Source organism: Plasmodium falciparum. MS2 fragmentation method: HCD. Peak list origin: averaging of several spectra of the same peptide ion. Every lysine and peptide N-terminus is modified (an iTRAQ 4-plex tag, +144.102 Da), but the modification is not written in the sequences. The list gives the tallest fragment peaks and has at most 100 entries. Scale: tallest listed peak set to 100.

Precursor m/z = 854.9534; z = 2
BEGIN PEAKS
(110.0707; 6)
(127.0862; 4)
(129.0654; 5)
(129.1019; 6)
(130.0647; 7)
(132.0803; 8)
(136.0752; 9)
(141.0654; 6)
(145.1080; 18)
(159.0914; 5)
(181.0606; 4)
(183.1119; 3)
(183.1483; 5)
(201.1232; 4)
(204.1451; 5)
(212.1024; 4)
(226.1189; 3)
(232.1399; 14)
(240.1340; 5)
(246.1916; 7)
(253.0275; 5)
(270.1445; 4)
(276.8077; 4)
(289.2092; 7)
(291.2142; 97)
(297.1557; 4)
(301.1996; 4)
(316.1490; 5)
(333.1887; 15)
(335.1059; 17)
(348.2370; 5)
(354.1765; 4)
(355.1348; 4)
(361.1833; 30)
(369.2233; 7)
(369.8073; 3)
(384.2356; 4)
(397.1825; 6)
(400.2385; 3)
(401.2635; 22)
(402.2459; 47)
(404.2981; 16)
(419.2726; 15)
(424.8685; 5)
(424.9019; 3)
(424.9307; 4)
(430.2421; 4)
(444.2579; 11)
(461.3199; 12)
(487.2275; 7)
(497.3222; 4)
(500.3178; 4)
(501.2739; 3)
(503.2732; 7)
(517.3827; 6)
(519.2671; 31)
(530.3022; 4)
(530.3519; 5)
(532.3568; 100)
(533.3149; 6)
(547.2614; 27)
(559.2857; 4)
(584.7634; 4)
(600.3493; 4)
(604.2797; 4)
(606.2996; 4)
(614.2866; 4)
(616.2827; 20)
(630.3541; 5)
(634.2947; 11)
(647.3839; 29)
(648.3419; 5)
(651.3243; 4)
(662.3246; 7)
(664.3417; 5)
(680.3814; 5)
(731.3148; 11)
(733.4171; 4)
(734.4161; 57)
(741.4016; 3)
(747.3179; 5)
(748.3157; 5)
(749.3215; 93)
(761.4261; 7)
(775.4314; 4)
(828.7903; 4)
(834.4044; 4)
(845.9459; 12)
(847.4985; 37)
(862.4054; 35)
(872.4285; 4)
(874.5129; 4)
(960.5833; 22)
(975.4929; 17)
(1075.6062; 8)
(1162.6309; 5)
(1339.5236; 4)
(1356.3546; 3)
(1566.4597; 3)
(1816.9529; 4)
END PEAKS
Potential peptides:
1. SEWSDLLSDLQK | near certain, 99%
Elemental formula: C70[13C]6H121N17[15N]2O25
Theoretical neutral mass: 1707.8923 Da
Share of listed intensity explained: 69%
Bond coverage: 11 of 11
Residues the ladder does not order: none
Explained peaks: y3 (532.3568), y1 (291.2142), b5 (749.3215), y5 (734.4161), y2-NH3 (402.2459), y6 (847.4985), b6 (862.4054), a3 (519.2671), b2 (361.1833), y4 (647.3839), b3 (547.2614), y7 (960.5833), y2-H2O (401.2635), b4-H2O (616.2827), cleaved tag (145.1080), b7 (975.4929), y2 (419.2726), a2 (333.1887), b1 (232.1399), parent-H2O++ (845.9459), b5-H2O (731.3148), b4 (634.2947), y8 (1075.6062), y4-NH3 (630.3541), a1 (204.1451), int. SDL (316.1490), immonium W (159.0914), int. LS (201.1232), a4 (606.2996), a6 (834.4044), int. LS-H2O (183.1119)